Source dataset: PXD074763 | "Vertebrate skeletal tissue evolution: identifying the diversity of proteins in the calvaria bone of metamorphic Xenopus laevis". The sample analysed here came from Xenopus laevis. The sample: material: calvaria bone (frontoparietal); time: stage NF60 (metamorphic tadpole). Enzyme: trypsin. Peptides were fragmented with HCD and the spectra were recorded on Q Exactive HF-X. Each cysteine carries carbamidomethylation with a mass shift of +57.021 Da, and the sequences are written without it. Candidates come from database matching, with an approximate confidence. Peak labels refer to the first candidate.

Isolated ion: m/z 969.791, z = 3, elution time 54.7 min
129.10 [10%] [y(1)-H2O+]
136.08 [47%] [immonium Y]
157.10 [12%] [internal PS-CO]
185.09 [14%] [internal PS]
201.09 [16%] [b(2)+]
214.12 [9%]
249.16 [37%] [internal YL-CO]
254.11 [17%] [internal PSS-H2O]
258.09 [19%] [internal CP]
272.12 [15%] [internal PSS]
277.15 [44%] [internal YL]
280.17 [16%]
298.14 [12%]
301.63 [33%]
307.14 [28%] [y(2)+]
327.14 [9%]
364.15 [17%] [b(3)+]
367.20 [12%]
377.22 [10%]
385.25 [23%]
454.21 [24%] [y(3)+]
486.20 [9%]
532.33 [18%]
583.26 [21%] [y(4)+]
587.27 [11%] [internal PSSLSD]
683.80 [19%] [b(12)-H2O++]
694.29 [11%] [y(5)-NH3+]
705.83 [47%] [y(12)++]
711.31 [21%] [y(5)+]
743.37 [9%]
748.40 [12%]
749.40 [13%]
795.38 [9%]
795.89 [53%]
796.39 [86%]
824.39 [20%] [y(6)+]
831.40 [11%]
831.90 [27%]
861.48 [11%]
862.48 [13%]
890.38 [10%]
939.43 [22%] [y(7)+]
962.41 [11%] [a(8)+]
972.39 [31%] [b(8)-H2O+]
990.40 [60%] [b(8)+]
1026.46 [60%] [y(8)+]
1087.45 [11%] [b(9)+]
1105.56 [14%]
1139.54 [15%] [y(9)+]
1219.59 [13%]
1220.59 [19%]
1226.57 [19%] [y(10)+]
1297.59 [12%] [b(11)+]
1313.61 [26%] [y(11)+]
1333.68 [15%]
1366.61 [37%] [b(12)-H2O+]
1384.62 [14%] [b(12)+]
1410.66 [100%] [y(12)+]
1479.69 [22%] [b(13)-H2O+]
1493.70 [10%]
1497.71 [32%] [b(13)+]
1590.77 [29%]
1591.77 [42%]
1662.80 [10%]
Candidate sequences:
- EAYLSEHCPPLSLPSSLSDLQEFCK (prob. 99%)
Molecular formula: C127H195N31O43S2
Bonds covered: 17 of 24
Taxon: Xenopus laevis
Observed mass: 2906.351 Da
Order not fixed by the main ion series: E1-A2, L4-C8, P10-L11, C24-K25